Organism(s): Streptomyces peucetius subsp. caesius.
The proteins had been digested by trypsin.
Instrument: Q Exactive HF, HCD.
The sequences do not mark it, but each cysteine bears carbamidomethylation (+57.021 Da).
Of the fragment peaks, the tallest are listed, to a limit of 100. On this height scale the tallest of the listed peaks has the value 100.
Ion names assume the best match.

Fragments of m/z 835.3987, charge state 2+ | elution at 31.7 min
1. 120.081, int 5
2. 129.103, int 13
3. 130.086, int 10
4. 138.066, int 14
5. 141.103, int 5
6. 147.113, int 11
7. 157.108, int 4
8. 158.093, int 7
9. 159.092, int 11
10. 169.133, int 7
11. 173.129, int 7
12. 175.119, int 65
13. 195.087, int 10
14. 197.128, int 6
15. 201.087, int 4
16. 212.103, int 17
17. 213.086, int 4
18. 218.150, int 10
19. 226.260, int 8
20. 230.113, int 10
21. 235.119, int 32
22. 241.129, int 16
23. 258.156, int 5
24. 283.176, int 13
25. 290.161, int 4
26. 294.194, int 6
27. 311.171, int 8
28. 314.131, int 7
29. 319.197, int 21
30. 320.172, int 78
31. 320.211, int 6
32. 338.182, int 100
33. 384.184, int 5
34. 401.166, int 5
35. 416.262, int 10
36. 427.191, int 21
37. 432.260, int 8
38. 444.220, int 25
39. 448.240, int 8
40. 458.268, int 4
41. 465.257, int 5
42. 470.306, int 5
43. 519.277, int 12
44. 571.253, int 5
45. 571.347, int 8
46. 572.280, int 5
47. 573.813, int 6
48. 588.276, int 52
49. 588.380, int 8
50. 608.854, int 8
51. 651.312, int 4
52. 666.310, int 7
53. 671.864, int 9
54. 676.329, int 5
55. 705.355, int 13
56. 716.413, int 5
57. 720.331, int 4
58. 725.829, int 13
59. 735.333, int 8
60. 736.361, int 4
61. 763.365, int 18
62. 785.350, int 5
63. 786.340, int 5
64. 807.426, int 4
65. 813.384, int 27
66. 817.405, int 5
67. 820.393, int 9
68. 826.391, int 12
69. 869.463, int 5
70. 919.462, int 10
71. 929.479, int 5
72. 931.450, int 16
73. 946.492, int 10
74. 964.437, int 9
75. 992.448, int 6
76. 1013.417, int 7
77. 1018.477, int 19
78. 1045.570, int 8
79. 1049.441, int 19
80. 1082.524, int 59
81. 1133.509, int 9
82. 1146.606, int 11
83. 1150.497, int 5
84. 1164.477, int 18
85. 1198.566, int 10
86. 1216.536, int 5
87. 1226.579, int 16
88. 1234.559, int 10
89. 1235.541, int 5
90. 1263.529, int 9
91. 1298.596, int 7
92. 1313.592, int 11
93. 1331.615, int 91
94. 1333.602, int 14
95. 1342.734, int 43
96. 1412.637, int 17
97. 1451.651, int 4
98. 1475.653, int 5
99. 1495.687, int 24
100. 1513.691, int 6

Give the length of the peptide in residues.
A total of 14 residues.

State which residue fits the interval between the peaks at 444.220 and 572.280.
For a gap of 128.060, the match is glutamine (Q), with residue mass 128.059.

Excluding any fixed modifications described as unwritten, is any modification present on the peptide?
None to report.

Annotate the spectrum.
Imm-F (120.081) | y1-H2O (157.108) | y1-NH3 (158.093) | y1 (175.119) | b2-NH3 (241.129) | b2 (258.156) | y4-NH3 (427.191) | y4 (444.220) | b5-NH3 (571.253) | y5 (572.280) | b5 (588.276) | y7 (820.393) | prec-H2O²⁺ (826.391) | y8 (919.462) | y9 (1082.524) | b10 (1226.579) | y11 (1298.596) | y12 (1412.637) | b13 (1495.687)

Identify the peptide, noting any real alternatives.
1. TRNTDYVTFQPGDR 0.99

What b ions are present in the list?
b2, b5, b10 and b13.

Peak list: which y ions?
y1, y4, y5, y7, y8, y9, y11 and y12.

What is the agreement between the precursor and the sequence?
Error -1.6 ppm vs. calculated m/z 835.4001.

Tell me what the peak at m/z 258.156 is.
The identity of the m/z 258.156 peak is b2: the first 2 residues (TR), charge 1+.